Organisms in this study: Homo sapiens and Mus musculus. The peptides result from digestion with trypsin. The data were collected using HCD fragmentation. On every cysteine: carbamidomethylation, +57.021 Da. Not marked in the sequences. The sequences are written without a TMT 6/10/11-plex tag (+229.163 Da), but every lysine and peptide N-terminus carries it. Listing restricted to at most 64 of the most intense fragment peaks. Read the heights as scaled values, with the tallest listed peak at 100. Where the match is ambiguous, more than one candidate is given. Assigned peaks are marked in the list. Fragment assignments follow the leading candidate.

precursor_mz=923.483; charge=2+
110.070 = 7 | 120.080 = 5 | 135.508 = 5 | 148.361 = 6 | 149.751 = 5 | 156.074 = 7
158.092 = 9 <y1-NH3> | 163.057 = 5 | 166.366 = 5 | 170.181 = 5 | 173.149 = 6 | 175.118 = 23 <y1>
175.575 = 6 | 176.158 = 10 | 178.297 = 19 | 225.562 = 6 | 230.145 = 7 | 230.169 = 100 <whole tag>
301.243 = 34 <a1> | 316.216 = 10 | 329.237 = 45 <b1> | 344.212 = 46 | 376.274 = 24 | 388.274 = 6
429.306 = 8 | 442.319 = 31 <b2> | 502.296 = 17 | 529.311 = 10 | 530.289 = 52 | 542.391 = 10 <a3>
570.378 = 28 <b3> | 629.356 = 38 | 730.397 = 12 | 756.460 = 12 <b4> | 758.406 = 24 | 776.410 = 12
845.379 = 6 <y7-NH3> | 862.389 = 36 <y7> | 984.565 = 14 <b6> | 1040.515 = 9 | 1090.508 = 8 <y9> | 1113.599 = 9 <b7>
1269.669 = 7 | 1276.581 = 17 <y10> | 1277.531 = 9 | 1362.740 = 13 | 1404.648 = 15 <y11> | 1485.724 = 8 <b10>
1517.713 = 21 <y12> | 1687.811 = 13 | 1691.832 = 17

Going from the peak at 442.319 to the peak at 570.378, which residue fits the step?
Measured gap 128.059 versus residue mass 128.059: a match to glutamine (Q).

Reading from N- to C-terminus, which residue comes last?
The residue is arginine (R).

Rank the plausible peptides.
VIQWLDENEEVSR (99%)

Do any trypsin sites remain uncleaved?
No, none.

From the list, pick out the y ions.
y1, y7, y9, y10, y11 and y12.

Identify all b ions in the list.
b1, b2, b3, b4, b6, b7 and b10.